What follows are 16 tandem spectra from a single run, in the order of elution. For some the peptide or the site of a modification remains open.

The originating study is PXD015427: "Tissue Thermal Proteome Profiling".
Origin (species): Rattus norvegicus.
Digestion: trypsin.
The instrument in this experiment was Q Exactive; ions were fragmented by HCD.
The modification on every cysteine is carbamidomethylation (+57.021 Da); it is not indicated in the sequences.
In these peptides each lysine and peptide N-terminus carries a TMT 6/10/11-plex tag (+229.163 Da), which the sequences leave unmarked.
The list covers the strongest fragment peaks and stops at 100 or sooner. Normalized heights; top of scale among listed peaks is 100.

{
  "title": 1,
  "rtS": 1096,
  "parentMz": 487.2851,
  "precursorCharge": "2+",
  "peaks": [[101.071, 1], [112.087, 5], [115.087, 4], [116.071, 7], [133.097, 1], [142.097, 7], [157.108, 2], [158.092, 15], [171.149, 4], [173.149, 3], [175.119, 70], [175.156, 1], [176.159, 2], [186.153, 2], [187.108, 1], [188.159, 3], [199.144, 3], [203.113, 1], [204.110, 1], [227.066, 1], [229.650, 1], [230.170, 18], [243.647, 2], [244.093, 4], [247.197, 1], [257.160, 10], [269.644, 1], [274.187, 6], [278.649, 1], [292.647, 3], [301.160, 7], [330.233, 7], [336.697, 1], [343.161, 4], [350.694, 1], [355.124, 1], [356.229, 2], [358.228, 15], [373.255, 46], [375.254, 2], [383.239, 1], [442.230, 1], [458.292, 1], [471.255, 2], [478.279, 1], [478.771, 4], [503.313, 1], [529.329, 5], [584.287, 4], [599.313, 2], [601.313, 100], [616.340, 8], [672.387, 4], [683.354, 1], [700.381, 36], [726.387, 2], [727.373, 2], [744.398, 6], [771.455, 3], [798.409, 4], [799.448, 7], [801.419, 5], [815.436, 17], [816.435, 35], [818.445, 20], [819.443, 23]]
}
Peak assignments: no assignments
Proposed peptides: no peptide assigned
Observed mass: 972.556 Da

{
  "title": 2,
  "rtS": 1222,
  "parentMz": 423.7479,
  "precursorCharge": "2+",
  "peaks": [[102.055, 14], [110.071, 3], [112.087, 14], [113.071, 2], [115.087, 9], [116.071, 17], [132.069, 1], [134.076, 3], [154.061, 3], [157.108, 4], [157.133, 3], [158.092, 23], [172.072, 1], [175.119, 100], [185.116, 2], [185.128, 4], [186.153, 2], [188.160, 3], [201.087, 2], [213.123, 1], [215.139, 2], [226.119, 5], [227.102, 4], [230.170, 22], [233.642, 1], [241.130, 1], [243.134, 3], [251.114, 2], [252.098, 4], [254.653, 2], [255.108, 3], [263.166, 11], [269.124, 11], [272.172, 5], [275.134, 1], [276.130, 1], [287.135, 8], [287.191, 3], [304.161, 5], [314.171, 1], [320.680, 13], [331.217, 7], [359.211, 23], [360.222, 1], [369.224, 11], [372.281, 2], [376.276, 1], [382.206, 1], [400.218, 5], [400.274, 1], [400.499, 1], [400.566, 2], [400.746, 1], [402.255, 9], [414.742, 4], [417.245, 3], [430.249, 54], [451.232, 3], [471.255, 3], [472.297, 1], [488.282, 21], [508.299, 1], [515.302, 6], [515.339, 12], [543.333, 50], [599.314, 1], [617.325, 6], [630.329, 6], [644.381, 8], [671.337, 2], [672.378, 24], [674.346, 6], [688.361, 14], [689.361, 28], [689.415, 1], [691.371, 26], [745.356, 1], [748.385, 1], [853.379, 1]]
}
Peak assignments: no assignments
Proposed peptides: not identified
Observed mass: 845.481 Da

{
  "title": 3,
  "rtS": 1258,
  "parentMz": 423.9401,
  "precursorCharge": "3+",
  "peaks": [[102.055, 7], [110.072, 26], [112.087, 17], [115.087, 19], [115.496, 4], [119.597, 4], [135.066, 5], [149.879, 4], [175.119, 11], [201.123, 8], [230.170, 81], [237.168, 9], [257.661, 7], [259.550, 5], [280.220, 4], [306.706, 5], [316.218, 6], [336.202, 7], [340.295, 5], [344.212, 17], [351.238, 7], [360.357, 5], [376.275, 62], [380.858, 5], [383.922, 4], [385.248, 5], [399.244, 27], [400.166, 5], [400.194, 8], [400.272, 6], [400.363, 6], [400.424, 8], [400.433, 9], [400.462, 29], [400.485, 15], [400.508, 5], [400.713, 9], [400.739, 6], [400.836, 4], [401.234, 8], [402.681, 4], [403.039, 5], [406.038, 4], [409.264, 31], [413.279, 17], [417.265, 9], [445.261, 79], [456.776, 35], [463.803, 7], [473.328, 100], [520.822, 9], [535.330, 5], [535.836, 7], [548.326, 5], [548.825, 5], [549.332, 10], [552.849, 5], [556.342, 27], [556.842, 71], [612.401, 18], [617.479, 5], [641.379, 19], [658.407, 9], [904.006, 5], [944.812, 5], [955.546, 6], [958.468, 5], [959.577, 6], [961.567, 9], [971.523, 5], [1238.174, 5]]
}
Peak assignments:
  376.28 y1 +K
  473.33 y2 +P
  237.17 y2++
  413.28 y5++ +PVR
  463.80 y6++ +T
  344.21 b1 +N
  445.26 b2 +T
  641.38 b4 +PV
  399.24 b5++ +R
  612.40 y3-NH3
  306.71 y3-NH3++
  316.22 a1
  417.27 a2
  112.09 imm(R-NH3)
  230.17 cleaved tag
Proposed peptides:
* NTPVRPK [65%]
Observed mass: 1268.798 Da

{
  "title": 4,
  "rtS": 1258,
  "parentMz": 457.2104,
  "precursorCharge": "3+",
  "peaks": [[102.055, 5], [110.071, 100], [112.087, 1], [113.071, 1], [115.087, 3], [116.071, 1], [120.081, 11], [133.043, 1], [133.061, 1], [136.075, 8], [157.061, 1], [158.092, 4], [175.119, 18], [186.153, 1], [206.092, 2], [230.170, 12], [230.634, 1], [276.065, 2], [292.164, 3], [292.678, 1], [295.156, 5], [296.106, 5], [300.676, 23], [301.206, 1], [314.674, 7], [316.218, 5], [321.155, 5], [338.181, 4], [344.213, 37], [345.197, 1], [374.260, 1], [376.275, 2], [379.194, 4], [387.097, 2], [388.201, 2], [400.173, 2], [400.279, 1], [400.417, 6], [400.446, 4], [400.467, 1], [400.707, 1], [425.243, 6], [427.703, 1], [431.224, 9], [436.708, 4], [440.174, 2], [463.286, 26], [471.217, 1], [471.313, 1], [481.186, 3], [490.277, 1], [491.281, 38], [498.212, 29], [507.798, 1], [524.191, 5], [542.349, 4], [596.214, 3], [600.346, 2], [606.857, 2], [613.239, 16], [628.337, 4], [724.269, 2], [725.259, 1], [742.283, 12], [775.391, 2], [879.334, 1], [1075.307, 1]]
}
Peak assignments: no assignments
Proposed peptides: not identified
Observed mass: 1368.609 Da

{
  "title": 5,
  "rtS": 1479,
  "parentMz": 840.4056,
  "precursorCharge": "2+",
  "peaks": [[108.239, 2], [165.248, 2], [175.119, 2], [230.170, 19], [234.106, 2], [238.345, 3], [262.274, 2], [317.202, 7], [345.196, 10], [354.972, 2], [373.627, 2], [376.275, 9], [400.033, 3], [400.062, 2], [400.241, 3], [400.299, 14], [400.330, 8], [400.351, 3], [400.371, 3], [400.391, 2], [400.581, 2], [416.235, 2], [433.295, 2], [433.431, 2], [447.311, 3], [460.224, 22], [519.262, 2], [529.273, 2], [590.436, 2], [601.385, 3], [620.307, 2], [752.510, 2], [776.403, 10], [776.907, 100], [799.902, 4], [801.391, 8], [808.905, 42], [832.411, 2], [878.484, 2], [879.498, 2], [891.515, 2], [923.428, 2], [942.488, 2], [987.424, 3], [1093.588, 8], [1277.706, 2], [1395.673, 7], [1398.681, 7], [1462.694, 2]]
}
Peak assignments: no assignments
Proposed peptides: unidentified
Observed mass: 1678.797 Da

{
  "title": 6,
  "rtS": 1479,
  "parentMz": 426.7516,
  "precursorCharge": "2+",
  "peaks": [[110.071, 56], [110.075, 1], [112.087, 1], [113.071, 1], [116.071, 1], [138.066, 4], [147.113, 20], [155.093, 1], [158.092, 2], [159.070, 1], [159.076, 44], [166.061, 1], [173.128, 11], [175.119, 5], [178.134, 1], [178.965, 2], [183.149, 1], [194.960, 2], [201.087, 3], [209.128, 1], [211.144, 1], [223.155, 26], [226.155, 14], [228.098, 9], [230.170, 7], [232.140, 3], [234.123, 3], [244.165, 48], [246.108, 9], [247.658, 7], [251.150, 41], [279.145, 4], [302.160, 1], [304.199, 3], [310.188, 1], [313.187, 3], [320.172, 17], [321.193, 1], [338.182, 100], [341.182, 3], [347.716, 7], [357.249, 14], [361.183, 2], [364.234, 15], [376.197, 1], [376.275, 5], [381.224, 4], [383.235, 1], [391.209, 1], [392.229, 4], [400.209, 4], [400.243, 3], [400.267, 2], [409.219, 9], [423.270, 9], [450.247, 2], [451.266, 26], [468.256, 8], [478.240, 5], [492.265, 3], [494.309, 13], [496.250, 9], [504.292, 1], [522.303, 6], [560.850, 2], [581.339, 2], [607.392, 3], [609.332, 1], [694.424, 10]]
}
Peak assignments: no assignments
Proposed peptides: not identified
Observed mass: 851.489 Da

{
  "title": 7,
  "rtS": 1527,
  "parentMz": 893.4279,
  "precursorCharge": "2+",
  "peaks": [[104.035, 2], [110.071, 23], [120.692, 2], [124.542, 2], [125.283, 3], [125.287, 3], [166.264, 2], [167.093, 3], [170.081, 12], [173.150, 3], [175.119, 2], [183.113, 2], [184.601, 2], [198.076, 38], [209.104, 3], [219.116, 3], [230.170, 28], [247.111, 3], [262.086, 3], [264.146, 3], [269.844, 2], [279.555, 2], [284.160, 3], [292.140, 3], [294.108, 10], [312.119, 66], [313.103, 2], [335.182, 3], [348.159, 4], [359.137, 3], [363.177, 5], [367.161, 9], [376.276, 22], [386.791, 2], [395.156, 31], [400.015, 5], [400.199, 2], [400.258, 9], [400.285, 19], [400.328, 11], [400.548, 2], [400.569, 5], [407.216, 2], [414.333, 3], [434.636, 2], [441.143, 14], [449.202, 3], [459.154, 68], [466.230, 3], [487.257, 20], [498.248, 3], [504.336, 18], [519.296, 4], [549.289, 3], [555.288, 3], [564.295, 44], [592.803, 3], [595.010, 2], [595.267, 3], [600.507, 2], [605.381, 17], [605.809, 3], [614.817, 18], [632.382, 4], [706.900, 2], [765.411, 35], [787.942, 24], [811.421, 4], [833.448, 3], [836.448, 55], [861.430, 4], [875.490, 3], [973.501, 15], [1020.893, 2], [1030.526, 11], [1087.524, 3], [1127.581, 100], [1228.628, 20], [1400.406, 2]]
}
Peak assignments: no assignments
Proposed peptides: no confident match
Observed mass: 1784.841 Da

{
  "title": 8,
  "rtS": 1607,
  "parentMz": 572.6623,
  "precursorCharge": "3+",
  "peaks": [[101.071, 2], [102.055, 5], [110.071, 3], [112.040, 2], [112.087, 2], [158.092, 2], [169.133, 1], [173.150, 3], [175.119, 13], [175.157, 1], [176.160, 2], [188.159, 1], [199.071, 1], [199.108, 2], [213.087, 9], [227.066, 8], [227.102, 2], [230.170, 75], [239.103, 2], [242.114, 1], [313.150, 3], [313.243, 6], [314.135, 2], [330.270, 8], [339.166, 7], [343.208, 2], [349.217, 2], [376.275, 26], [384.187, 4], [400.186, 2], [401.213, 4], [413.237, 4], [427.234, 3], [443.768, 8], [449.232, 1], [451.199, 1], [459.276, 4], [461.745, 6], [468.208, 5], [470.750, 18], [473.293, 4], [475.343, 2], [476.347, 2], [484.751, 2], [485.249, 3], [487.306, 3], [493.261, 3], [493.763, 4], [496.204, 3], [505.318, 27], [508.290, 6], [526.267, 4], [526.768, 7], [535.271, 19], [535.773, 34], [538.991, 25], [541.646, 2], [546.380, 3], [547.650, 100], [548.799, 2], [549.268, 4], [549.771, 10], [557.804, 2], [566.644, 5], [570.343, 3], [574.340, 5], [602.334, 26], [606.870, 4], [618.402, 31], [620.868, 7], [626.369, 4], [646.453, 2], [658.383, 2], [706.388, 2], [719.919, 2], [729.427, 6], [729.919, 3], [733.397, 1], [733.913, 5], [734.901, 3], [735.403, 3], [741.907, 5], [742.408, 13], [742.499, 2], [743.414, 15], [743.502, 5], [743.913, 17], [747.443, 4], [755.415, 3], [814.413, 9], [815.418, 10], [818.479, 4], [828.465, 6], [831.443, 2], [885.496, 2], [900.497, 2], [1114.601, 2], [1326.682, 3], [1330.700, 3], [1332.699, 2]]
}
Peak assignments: no assignments
Proposed peptides: unassigned
Observed mass: 1714.965 Da

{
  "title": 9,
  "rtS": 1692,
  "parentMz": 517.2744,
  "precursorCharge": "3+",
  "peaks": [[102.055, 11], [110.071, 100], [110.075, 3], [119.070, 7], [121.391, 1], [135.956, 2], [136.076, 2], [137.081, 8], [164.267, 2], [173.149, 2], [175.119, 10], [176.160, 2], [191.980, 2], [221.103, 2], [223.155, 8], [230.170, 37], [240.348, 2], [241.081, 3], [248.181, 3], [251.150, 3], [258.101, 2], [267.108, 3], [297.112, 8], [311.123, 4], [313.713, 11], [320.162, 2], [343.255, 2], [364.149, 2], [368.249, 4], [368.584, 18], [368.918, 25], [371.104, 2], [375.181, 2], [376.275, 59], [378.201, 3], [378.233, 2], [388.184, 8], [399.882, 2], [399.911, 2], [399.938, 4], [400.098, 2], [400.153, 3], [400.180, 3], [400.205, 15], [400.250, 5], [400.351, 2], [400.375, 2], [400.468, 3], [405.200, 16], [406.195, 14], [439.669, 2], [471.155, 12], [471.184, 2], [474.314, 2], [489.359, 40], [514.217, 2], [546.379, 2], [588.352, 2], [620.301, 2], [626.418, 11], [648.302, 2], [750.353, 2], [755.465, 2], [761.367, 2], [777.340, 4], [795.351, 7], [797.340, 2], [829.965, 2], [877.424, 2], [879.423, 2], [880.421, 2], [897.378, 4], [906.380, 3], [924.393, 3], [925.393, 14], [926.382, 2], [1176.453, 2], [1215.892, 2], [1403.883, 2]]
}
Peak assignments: no assignments
Proposed peptides: unidentified
Observed mass: 1548.801 Da

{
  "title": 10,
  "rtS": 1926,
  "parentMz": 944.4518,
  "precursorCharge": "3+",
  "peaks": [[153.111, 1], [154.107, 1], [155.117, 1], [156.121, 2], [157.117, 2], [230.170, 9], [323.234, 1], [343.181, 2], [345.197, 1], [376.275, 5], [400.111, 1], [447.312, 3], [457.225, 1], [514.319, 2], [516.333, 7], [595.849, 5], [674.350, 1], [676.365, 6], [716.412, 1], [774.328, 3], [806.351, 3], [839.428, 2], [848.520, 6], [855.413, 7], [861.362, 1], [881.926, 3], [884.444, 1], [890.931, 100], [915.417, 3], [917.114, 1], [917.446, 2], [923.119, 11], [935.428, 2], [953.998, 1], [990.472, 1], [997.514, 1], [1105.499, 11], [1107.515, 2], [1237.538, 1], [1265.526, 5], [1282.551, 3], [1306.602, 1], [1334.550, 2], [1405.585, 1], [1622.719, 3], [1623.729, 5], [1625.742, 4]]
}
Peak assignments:
  376.28 y1 +K
  323.23 y3++ +LR
  595.85 y8++
  954.00 y15++
  997.51 y16++ +S
  774.33 b5-CH4SO
  861.36 b6-CH4SO
  923.12 p-CH4SO+++
  230.17 cleaved tag
Proposed peptides:
* GM[+15.9949]CEDSPQTSSTDLSSEELRK [75%]
Observed mass: 2830.334 Da

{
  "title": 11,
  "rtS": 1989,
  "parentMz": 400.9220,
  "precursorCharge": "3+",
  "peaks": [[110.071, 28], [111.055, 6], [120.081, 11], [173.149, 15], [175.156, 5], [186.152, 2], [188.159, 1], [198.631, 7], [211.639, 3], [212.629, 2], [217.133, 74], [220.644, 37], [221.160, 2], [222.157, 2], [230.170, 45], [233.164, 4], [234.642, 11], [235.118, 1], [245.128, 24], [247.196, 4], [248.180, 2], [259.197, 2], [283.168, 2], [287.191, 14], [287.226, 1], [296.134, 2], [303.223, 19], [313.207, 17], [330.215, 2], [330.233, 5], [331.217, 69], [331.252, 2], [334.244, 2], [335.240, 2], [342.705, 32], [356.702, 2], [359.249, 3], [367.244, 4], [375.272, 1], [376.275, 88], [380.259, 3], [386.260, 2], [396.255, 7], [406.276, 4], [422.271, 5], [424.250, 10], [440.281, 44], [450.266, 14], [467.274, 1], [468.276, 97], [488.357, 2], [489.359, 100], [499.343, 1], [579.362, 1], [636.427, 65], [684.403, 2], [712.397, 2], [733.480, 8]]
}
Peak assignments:
  376.28 y1 +K
  489.36 y2 +L
  422.27 y5++ +PWA
  287.19 b1 +G
  712.40 b5
  359.25 y1-NH3
  259.20 a1
  330.23 a2
  684.40 a5
  230.17 cleaved tag
Proposed peptides:
* GAPWALK [45%]
Observed mass: 1199.744 Da

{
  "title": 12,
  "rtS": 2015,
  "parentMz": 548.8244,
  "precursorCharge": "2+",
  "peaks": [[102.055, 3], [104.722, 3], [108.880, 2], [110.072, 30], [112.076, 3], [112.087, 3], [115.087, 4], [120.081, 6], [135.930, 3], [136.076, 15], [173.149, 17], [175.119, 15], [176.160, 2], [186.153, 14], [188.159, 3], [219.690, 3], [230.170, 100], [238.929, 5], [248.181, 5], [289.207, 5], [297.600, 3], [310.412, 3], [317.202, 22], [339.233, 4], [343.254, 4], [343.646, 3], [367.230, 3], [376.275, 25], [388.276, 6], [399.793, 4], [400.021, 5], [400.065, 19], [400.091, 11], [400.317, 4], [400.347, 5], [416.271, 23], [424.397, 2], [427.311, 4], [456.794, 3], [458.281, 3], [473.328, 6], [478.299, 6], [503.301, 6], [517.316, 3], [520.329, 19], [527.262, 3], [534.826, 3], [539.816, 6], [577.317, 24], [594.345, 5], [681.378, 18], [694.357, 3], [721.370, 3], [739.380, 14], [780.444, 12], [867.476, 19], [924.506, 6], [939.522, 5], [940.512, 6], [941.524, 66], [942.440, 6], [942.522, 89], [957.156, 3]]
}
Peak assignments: no assignments
Proposed peptides: no confident match
Observed mass: 1095.634 Da

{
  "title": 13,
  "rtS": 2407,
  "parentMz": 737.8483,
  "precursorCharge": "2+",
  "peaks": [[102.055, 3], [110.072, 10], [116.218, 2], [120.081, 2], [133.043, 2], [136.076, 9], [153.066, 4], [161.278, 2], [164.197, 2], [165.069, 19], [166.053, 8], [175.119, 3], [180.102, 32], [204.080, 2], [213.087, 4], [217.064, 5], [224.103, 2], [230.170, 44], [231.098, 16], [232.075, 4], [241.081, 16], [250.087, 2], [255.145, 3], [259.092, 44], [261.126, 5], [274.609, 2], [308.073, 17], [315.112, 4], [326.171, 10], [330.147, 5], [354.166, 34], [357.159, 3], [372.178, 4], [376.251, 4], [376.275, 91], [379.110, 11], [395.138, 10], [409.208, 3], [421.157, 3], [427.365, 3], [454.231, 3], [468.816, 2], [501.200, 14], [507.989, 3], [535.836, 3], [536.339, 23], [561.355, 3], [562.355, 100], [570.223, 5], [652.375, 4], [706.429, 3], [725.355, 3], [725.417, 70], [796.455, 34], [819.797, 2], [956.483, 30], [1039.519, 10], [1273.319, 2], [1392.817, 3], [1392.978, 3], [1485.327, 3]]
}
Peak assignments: no assignments
Proposed peptides: unidentified
Observed mass: 1473.682 Da

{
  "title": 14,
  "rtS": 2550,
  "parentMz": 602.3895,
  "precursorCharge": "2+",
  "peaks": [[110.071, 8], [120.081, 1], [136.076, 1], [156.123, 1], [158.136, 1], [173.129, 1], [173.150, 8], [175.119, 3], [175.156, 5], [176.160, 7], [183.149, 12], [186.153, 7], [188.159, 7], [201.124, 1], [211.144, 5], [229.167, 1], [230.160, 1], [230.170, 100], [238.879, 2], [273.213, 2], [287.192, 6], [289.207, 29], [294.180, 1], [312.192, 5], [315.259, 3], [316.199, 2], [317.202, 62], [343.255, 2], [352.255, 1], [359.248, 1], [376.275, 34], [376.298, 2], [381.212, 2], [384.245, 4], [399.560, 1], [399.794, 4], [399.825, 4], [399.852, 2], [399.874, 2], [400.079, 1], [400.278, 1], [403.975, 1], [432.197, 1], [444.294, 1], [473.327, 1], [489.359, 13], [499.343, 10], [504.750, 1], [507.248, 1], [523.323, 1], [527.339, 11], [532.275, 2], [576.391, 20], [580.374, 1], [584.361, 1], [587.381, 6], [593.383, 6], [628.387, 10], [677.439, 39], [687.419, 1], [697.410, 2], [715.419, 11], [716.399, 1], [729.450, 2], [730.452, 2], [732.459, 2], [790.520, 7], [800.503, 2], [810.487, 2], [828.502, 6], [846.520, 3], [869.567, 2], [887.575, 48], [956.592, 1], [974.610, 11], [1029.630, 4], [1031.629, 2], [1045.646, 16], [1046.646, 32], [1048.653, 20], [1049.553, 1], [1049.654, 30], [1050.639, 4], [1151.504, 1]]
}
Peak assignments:
  376.28 y1 +K
  489.36 y2 +L
  576.39 y3 +S
  677.44 y4 +T
  790.52 y5 +I
  887.58 y6 +P
  444.29 y6++
  317.20 b1 +S
  527.34 b3 +PI
  628.39 b4 +T
  715.42 b5 +S
  828.50 b6 +L
  359.25 y1-NH3
  869.57 y6-H2O
  697.41 b5-H2O
  810.49 b6-H2O
  289.21 a1
  499.34 a3
  687.42 a5
  800.50 a6
  593.38 p-H2O++
  173.13 internal SL-CO
  183.15 internal PI-CO
  201.12 internal SL
  211.14 internal PI
  294.18 internal PIT-H2O
  312.19 internal PIT
  230.17 cleaved tag
Proposed peptides:
* SPITSLK [90%]
From protein: BRCA1-A complex subunit RAP80 (Uimc1, Q5PQK4)
Observed mass: 1202.764 Da

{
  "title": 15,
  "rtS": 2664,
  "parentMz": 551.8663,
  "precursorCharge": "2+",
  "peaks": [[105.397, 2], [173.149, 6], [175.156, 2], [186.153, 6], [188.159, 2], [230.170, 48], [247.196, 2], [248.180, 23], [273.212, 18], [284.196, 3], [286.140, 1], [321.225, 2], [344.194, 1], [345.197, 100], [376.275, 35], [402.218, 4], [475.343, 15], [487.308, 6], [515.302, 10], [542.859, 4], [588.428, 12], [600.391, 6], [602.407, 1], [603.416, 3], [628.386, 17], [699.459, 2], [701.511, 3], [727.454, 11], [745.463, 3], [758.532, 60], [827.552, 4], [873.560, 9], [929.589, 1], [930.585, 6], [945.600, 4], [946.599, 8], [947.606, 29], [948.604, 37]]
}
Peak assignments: no assignments
Proposed peptides: not identified
Observed mass: 1101.718 Da

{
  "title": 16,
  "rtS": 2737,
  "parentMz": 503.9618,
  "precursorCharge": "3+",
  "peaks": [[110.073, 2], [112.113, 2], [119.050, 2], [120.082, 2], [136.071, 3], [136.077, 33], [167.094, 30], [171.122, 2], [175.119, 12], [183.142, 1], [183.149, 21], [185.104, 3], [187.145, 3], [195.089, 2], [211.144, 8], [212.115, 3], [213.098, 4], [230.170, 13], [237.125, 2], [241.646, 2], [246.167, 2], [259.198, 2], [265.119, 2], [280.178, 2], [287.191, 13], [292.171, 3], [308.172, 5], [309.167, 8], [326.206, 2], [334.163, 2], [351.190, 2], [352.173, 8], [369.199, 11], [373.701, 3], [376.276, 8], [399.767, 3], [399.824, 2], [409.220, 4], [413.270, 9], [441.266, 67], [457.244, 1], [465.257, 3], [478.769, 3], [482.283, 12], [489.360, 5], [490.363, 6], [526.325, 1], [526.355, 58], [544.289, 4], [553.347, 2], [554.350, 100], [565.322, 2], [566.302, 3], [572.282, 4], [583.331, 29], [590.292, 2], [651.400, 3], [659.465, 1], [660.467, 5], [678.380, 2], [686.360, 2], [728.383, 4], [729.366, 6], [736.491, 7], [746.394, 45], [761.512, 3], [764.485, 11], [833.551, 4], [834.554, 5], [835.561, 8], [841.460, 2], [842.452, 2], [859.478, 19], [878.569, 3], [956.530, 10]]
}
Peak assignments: no assignments
Proposed peptides: unknown
Observed mass: 1508.864 Da